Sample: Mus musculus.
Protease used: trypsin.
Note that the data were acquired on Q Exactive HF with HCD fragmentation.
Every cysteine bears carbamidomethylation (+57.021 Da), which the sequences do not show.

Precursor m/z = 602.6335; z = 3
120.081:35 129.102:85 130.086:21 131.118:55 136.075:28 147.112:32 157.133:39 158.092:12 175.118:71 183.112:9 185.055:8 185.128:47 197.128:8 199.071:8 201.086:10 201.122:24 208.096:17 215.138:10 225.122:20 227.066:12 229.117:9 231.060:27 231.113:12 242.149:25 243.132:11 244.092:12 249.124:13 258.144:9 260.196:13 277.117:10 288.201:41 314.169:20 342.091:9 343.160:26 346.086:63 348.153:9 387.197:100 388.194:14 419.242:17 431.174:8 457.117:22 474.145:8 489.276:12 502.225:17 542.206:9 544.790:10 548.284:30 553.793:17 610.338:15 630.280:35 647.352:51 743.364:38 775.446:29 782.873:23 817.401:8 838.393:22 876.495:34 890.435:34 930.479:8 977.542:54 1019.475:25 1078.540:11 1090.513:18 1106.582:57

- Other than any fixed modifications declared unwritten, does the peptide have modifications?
  The answer is no.

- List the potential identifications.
  LQDDDIETTKVEMLR (very strong, 99%)

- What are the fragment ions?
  {"y1": 175.118, "int(DDD)": 346.086, "y9": 1106.582, "y8": 977.542, "y5": 647.352, "y2": 288.201, "y7": 876.495, "y4": 548.284, "y6": 775.446, "b2": 242.149, "y13²⁺": 782.873, "y14-NH3²⁺": 838.393, "b2-NH3": 225.122, "y3": 419.242, "y9²⁺": 553.793, "y10²⁺": 610.338, "y1-NH3": 158.092, "y8²⁺": 489.276, "y9-H2O²⁺": 544.790, "int(QDDD)": 474.145}

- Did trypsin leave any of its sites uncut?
  Missed after K10; count 1.

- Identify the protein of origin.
  Nuclear pore complex protein Nup85 (Nup85, Q8R480), residues 622 to 636.

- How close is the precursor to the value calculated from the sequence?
  Calculated m/z: 602.6365; error: -5.0 ppm.

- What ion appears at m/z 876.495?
  At m/z 876.495: y7, corresponding to the last 7 residues (TKVEMLR), charge 1+.